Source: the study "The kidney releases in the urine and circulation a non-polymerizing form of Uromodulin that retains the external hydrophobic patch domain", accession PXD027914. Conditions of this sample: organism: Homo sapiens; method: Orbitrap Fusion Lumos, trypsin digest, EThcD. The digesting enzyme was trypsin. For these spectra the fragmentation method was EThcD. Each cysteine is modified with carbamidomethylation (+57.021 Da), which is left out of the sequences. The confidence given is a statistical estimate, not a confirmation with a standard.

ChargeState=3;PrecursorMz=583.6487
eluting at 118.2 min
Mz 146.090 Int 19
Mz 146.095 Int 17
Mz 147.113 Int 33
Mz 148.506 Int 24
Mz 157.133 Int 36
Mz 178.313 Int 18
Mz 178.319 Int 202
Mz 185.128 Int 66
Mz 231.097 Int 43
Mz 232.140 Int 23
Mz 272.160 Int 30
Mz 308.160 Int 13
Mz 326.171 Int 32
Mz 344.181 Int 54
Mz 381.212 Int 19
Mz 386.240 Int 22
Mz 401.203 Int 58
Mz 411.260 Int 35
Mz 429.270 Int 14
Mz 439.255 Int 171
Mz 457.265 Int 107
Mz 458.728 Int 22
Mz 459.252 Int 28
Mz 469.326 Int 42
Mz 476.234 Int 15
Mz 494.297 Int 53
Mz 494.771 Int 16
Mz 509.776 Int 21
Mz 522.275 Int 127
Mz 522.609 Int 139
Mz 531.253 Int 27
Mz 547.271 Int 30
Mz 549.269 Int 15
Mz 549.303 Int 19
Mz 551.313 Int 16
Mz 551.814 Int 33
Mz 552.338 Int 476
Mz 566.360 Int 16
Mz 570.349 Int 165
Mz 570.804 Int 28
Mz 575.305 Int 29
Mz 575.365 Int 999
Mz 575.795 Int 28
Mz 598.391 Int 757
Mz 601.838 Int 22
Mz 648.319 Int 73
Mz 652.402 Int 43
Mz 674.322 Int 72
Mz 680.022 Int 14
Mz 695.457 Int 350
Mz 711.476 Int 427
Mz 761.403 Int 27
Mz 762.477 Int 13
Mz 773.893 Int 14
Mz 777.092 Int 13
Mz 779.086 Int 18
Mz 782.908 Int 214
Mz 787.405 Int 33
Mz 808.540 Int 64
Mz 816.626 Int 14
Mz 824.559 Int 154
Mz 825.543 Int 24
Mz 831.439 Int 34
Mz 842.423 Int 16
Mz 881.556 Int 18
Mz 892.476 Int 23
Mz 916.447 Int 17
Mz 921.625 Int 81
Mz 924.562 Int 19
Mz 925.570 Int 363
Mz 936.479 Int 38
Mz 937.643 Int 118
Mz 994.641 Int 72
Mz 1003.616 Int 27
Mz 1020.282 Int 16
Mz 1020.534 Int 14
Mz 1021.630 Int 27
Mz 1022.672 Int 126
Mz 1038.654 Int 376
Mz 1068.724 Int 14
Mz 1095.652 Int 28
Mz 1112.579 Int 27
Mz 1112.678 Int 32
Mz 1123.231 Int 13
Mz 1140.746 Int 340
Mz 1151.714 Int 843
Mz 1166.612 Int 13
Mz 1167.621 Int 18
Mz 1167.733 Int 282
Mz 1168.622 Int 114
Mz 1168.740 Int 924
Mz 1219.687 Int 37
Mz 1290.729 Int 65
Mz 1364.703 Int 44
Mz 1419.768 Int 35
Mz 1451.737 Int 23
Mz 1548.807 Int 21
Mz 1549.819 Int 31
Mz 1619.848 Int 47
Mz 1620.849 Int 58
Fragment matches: y1 +K at 147.11; y4 +EEA at 476.23; y5 +A at 547.27; y6 +T at 648.32; y7 +I at 761.40; y14^2 at 782.91; y14^3 at 522.28; z5 at 531.25; z12 at 1364.70; z13 +S at 1451.74; z15^2 +IP at 831.44; b2 +AI at 185.13; c4 at 386.24; c5 +Y at 549.30; c8 +TLE at 892.48; c11 +IIT at 1219.69; c12 +A at 1290.73; c13 +E at 1419.77; c14 +E at 1548.81; c15 +A at 1619.85; a2 at 157.13; y14^3 13C at 522.61; c14 13C at 1549.82; c15 13C at 1620.85
Peptide matches:
1) AIPSYTLEIITAEEAK (confidence 90%)
Modified residues: none
Calculated mass: 1747.9244 Da
Precursor mass error: -0.1 ppm
Bonds covered: 13 of 15
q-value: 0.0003
Neutral mass: 1747.924 Da
Probably mixed in: ETLLLPIAGLK, 2+, precursor 584.37. Ions: b2 at 231.10; b3 at 344.18; b4 at 457.27; b5 at 570.35; y6 at 598.39; y7 at 711.48; y8 at 824.56; y9 at 937.64; b10 at 1021.63